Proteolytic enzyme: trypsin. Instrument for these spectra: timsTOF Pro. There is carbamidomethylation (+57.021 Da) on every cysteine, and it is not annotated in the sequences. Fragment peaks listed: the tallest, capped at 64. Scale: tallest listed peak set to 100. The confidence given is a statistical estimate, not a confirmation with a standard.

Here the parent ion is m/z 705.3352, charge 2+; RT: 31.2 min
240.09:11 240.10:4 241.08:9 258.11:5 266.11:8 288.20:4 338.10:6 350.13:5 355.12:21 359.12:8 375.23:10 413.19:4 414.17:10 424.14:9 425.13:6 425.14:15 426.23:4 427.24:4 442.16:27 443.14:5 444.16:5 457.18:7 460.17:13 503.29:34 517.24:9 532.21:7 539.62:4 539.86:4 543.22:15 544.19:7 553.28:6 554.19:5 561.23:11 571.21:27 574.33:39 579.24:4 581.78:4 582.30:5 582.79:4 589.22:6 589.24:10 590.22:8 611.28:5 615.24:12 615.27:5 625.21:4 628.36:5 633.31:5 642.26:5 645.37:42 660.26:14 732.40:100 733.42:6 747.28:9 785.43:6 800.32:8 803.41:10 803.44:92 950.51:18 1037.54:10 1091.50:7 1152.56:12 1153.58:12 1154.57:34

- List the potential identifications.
  EQDSFASAAQSLR
Reliability: very high

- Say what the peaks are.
  b2-H2O at 240.09 | b2-NH3 at 241.08 | b2 at 258.11 | y2 at 288.20 | b3-H2O at 355.12 | y3 at 375.23 | b4-H2O at 442.16 | b4-NH3 at 443.14 | b4 at 460.17 | y4 at 503.29 | y5 at 574.33 | b5-H2O at 589.22 | y6 at 645.37 | b6-H2O at 660.26 | y7 at 732.40 | b7-H2O at 747.28 | y8-H2O at 785.43 | y8 at 803.44 | y9 at 950.51 | y10 at 1037.54 | y11 at 1152.56

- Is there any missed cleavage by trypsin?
  Missed sites: 0.

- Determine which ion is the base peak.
  m/z 732.40 is labelled y7, which refers to the last 7 residues (SAAQSLR), charge 1+.

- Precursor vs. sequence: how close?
  Theoretical m/z 705.3364; mass error -1.7 ppm.